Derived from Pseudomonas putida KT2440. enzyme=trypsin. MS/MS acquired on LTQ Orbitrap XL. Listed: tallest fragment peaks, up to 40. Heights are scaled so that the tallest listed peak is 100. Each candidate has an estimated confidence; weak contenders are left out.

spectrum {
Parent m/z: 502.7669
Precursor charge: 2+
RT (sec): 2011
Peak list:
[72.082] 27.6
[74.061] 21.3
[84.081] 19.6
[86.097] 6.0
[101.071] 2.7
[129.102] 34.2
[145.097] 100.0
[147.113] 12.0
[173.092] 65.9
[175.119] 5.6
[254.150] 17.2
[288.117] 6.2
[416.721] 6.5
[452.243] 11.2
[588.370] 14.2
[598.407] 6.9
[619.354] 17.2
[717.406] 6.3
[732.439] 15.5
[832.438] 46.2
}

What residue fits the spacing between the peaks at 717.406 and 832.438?
Peak-to-peak difference 115.032; matches aspartate (D), residue mass 115.027.

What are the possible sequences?
TADEAEKLK, high

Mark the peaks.
74.061,a1+
84.081,Imm-K-NH3
86.097,Imm-L/I
129.102,y1-H2O+
145.097,a2+
147.113,y1+
173.092,b2+
288.117,b3+
416.721,y7++
452.243,y8++
588.370,y5+
717.406,y6+
832.438,y7+

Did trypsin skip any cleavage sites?
Uncut after K7; total 1.

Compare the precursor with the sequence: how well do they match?
+0.7 ppm, based on a calculated m/z of 502.7666.

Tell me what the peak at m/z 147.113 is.
mz=147.113; ion=y1+; description=the last residue (K), charge 1+